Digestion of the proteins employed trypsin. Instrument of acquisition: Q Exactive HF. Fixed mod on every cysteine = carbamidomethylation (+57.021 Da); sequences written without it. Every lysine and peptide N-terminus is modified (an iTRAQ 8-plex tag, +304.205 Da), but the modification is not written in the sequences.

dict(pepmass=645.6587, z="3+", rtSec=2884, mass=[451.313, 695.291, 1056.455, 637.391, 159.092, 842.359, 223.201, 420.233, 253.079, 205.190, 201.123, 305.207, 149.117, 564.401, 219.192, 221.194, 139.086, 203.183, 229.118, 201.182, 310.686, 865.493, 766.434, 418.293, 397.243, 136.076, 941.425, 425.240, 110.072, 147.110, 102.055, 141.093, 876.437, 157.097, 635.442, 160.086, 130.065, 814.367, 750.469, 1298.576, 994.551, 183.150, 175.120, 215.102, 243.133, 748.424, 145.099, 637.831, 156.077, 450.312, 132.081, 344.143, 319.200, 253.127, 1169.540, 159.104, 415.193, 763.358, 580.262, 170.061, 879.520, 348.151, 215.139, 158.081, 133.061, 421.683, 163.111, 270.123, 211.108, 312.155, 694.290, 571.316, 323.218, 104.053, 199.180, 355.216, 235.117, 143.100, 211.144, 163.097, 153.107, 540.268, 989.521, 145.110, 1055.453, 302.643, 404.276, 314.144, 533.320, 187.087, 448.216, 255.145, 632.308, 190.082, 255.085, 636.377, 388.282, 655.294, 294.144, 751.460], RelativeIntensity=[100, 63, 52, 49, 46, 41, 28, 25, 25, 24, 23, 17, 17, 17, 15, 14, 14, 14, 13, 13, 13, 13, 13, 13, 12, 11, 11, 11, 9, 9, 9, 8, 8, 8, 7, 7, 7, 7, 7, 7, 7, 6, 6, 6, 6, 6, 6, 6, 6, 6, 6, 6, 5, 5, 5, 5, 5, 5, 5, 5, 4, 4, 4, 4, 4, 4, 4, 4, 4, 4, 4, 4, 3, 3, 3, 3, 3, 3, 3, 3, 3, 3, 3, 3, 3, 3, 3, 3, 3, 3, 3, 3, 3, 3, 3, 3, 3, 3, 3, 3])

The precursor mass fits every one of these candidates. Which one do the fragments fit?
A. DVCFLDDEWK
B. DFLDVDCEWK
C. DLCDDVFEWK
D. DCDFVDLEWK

D, which is DCDFVDLEWK. b and y ions matched to peaks: 7 for A, 7 for B, 8 for C and 14 for D.

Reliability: 99%
Fragment annotation: [(451.313, "y1"), (637.391, "y2"), (319.200, "y2++"), (766.434, "y3"), (879.520, "y4"), (994.551, "y5"), (420.233, "b1"), (580.262, "b2"), (695.291, "b3"), (842.359, "b4"), (941.425, "b5"), (1056.455, "b6"), (1169.540, "b7"), (1298.576, "b8"), (310.686, "y2-NH3++"), (748.424, "y3-H2O"), (814.367, "a4"), (201.123, "int. DL-CO"), (215.102, "int. VD"), (215.139, "int. LE-CO"), (229.118, "int. DL"), (243.133, "int. LE"), (102.055, "imm E"), (159.092, "imm W")]